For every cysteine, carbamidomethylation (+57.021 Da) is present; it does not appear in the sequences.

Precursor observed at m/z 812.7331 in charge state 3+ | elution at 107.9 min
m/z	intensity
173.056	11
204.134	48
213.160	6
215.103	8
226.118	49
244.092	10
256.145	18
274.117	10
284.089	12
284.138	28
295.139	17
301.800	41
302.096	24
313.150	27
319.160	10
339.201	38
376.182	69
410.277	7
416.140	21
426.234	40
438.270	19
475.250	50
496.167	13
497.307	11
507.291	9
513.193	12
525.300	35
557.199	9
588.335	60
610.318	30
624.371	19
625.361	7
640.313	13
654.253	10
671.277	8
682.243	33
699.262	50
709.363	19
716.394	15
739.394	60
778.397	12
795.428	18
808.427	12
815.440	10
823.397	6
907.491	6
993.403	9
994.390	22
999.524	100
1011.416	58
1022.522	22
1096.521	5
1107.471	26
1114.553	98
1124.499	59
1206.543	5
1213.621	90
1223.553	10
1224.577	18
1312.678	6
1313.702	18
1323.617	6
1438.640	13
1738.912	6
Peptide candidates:
#1 DGENPWPSQLVVDWPQLVGDGK (prob. 99%)
Modified residues: none | Monoisotopic mass: 2435.1757 Da | Precursor mass error: +0.7 ppm | Bonds covered: 15 of 21 | From protein: NAD-dependent epimerase/dehydratase domain-containing protein (SMACR_00540, A0A8S9A1T6) | Location: 370-391
Identified fragments: 204.134 y2+, 319.160 y3+, 376.182 y4+, 475.250 y5+, 588.335 y6+, 716.394 y7+, 999.524 y9+, 1114.553 y10+, 1213.621 y11+, 1312.678 y12+, 173.056 b2+, 302.096 b3+, 416.140 b4+, 513.193 b5+, 1011.416 b9+, 1124.499 b10+, 795.428 y8-H2O+, 284.089 b3-H2O+, 496.167 b5-NH3+, 682.243 b6-NH3+, 993.403 b9-H2O+, 994.390 b9-NH3+, 1107.471 b10-NH3+, 1206.543 b11-NH3+, 213.160 int(LV), 215.103 int(VD), 226.118 int(PQ), 244.092 int(EN), 256.145 int(PW-CO), 284.138 int(PW), 295.139 int(PSQ-H2O), 313.150 int(PSQ), 339.201 int(PQL), 426.234 int(PSQL), 438.270 int(PQLV), 525.300 int(PSQLV), 610.318 int(PQLVGD), 624.371 int(PSQLVV), 709.363 int(PWPSQL)

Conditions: Organism: Sordaria macrospora. Experimental condition: strain: R19027 (wild type); genotype: wild type; genome: PRJNA391581; material: mycelium; time: 7 days; medium: BMM liquid medium; method: trypsin digestion, pH 8. Protease for the digest: trypsin.